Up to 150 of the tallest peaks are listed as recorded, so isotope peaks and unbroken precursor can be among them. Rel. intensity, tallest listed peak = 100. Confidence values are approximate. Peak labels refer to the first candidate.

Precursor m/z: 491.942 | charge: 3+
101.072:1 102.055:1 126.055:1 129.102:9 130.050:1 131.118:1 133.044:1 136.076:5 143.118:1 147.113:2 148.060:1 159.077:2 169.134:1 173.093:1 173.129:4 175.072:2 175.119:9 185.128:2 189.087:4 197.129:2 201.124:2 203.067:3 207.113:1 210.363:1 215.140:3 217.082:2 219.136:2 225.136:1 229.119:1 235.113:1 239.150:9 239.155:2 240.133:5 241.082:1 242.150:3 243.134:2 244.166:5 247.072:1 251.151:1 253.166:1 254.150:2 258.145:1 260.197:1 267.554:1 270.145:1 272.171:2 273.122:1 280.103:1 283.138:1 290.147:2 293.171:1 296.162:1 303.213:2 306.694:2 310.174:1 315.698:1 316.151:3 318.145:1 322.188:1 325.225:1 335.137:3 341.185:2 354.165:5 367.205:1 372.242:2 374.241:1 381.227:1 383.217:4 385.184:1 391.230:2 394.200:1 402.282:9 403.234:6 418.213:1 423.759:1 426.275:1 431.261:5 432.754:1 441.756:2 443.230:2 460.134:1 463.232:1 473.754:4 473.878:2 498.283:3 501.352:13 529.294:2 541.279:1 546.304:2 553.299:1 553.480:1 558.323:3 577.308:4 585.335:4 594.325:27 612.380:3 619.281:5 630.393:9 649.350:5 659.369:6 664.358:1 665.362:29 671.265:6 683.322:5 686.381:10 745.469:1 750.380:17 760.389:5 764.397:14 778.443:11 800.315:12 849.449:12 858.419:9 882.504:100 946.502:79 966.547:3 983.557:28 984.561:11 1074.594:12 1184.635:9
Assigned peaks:
101.07 → immonium Q
159.08 → b2
175.12 → y1
244.17 → a3
254.15 → b3-H2O
273.12 → y2-NH3
290.15 → y2
325.23 → int(KPV)
403.23 → y3
441.76 → y8-CH4SO^2
473.75 → y8^2
529.29 → y9-NH3^2
585.34 → y5-CH4SO
686.38 → y6-CH4SO
750.38 → y6
849.45 → y7
882.50 → y8-CH4SO
946.50 → y8
1074.59 → y9
1184.64 → y10-H2O
Possible peptides:
- ASIQKPVTM[Oxidation]VLDR (confident)
Chemical formula: C63H112N18O20S | Calculated monoisotopic mass: 1472.8021 Da | Explained intensity: 44% | Backbone bonds with an ion: 8 of 12 | Measured neutral mass: 1472.804 Da | Stretches of unproven order: A1-S2, I3-Q4, T8-V10

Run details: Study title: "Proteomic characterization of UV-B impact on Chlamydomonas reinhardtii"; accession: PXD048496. The analysed material came from Chlamydomonas reinhardtii. Conditions of this sample: material: cells, membrane-enriched pellet; treatment: control (UV-B blocked); time: 16 h; medium: High Salt Medium. The digest was prepared with trypsin. The mass spectrometer was Q Exactive HF.